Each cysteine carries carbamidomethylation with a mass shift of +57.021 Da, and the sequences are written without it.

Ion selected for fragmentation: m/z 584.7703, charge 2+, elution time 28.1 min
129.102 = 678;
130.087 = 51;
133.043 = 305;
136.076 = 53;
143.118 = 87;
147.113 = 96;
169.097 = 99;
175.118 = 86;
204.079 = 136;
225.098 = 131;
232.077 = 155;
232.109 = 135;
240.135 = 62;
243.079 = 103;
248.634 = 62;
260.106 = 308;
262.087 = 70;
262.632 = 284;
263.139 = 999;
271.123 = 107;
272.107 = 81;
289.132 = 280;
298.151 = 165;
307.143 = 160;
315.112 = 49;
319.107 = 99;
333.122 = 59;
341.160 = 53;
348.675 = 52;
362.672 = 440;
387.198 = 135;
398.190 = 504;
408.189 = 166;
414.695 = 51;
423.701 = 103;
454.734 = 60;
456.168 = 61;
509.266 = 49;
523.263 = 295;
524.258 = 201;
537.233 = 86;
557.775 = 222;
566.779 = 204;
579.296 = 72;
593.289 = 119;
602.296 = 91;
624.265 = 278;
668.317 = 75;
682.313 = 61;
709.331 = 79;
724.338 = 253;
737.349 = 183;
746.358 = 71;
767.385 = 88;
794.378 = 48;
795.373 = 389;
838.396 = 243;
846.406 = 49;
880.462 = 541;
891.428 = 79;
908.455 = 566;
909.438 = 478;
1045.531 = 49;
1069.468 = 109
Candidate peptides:
* VCATLSETCK [confident, 99%]
Calculated mass: 1167.5264 Da; Cleavages seen: 9 of 9; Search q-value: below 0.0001; Protein's organism: Cupriavidus metallidurans
Peaks accounted for:
129.102 = 678 (y1-H2O);
130.087 = 51 (y1-NH3);
133.043 = 305 (C(cam) immonium);
136.076 = 53 (unassigned);
143.118 = 87 (unassigned);
147.113 = 96 (y1);
169.097 = 99 (unassigned);
175.118 = 86 (unassigned);
204.079 = 136 (unassigned);
225.098 = 131 (unassigned);
232.077 = 155 (unassigned);
232.109 = 135 (a2);
240.135 = 62 (unassigned);
243.079 = 103 (unassigned);
248.634 = 62 (unassigned);
260.106 = 308 (b2);
262.087 = 70 (unassigned);
262.632 = 284 (unassigned);
263.139 = 999 (unassigned);
271.123 = 107 (unassigned);
272.107 = 81 (unassigned);
289.132 = 280 (y2-H2O);
298.151 = 165 (unassigned);
307.143 = 160 (y2);
315.112 = 49 (int(CAT-H2O));
319.107 = 99 (unassigned);
333.122 = 59 (int(CAT));
341.160 = 53 (unassigned);
348.675 = 52 (unassigned);
362.672 = 440 (unassigned);
387.198 = 135 (unassigned);
398.190 = 504 (unassigned);
408.189 = 166 (y3);
414.695 = 51 (unassigned);
423.701 = 103 (unassigned);
454.734 = 60 (unassigned);
456.168 = 61 (unassigned);
509.266 = 49 (unassigned);
523.263 = 295 (unassigned);
524.258 = 201 (unassigned);
537.233 = 86 (y4);
557.775 = 222 (unassigned);
566.779 = 204 (unassigned);
579.296 = 72 (unassigned);
593.289 = 119 (unassigned);
602.296 = 91 (unassigned);
624.265 = 278 (y5);
668.317 = 75 (unassigned);
682.313 = 61 (unassigned);
709.331 = 79 (unassigned);
724.338 = 253 (unassigned);
737.349 = 183 (y6);
746.358 = 71 (unassigned);
767.385 = 88 (unassigned);
794.378 = 48 (unassigned);
795.373 = 389 (unassigned);
838.396 = 243 (y7);
846.406 = 49 (unassigned);
880.462 = 541 (unassigned);
891.428 = 79 (y8-H2O);
908.455 = 566 (unassigned);
909.438 = 478 (y8);
1045.531 = 49 (unassigned);
1069.468 = 109 (y9)

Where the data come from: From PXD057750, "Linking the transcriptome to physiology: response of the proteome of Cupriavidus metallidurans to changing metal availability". Sampled organism(s): Cupriavidus metallidurans CH34. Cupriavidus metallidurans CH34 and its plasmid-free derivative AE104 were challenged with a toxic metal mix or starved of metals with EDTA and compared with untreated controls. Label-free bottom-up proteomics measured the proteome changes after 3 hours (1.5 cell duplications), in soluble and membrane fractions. Sample details: medium: Tris-buffered mineral salt medium with sodium gluconate. Protein cleavage by trypsin. MS/MS on Orbitrap Exploris 480, fragmentation by HCD.